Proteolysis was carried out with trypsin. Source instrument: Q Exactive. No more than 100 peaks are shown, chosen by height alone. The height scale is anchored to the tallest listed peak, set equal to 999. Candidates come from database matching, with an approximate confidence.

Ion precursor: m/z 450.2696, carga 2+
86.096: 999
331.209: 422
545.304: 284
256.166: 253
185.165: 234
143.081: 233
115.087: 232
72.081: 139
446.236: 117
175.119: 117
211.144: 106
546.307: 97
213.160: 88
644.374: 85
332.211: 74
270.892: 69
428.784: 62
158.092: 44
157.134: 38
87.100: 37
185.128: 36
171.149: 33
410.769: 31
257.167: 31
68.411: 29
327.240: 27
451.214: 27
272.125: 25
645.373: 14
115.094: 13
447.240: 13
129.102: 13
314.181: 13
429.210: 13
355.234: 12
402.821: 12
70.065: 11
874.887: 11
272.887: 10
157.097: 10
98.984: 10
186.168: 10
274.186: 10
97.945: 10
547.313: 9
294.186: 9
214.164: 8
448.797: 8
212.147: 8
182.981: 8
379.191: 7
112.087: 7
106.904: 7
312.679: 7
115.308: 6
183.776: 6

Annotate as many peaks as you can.
72.08 [V immonium], 86.10 [L/I immonium], 87.10 [L/I immonium 13C], 112.09 [R-NH3 immonium], 115.09 [a2], 129.10 [int. GV-CO], 143.08 [b2], 157.10 [int. GV], 157.13 [int. AL-CO], 158.09 [y1-NH3], 175.12 [y1], 185.13 [int. AL], 185.17 [int. LV-CO], 186.17 [int. LV-CO 13C], 213.16 [int. LV], 214.16 [int. LV 13C], 256.17 [b3], 257.17 [b3 13C], 272.13 [int. VN[Deamidated]G], 274.19 [y2], 314.18 [y3-NH3], 327.24 [a4], 331.21 [y3], 332.21 [y3 13C], 355.23 [b4], 429.21 [y4-NH3], 446.24 [y4], 447.24 [y4 13C], 545.30 [y5], 546.31 [y5 13C], 547.31 [y5 13C2], 644.37 [y6], 645.37 [y6 13C]

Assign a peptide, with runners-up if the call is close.
AALVVN[Deamidated]GVR
Probability: 0.99
Runners-up: none